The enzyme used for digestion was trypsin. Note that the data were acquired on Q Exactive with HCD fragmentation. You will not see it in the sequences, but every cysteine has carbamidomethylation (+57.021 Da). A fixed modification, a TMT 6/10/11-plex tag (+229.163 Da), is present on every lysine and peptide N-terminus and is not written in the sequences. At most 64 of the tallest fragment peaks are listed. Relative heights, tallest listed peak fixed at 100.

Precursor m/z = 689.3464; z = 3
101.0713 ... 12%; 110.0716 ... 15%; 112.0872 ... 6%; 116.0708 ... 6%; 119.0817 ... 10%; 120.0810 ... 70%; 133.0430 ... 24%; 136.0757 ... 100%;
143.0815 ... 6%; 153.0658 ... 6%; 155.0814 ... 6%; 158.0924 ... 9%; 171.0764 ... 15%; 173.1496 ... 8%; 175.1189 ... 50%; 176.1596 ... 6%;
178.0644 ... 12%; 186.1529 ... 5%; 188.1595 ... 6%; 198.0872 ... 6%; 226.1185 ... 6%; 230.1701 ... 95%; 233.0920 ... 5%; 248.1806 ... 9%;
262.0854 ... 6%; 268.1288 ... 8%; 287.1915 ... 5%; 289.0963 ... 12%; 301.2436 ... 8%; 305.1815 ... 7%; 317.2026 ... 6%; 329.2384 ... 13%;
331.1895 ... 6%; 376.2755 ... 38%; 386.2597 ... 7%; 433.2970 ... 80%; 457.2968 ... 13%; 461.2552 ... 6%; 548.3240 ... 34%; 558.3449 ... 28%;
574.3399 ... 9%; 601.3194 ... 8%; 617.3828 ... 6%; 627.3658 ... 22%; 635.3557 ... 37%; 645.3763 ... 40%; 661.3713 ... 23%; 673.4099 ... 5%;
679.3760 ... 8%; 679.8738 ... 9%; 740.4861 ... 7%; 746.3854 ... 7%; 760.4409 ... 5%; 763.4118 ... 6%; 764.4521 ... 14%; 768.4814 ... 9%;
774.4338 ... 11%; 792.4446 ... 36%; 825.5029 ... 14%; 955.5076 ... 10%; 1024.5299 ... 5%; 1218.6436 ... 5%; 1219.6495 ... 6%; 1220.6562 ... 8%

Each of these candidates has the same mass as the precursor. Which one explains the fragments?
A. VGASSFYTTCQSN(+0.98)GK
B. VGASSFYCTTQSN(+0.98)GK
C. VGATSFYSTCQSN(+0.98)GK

VGATSFYSTCQSN(+0.98)GK, candidate C.

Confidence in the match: 0.99
Identified fragments: {"imm. Q": 101.07, "imm. F": 120.08, "imm. C(cam)": 133.04, "imm. Y": 136.08, "whole tag": 230.17, "internal-TC": 262.09, "internal-CQ": 289.10, "a1": 301.24, "b1": 329.24, "y1": 376.28, "b2": 386.26, "y2": 433.30, "b3": 457.30, "y3": 548.32, "b4": 558.34, "a5": 617.38, "b5-H2O": 627.37, "y4": 635.36, "b5": 645.38, "y5-NH3": 746.39, "y5": 763.41, "a6": 764.45, "b6-H2O": 774.43, "b6": 792.44, "b7": 955.51, "b8-H2O": 1024.53}